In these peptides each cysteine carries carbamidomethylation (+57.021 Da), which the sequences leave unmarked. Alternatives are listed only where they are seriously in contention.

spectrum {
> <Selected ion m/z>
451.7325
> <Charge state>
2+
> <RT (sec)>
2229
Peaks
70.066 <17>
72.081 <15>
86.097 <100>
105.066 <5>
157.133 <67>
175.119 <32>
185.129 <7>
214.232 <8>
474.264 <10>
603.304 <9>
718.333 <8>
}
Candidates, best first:
1) ALDEAIDR, probability 99%
Calculated mass: 901.4505 Da
Precursor mass error: -0.1 ppm
Cleavages seen: 4 of 7
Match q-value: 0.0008
Order not fixed by the main ion series: A1-L2, A5-D7
Explained peaks: 86.097 is immonium L/I, 157.133 is a2, 175.119 is y1, 185.129 is b2, 474.264 is y4, 603.304 is y5, 718.333 is y6

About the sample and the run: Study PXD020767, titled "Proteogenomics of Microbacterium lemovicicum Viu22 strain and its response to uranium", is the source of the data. The sample material stems from Microbacterium sp. LEw-1055. Recorded for this sample: strain: Viu22. Proteolytic enzyme: trypsin. Mass spectrometer: Q Exactive HF.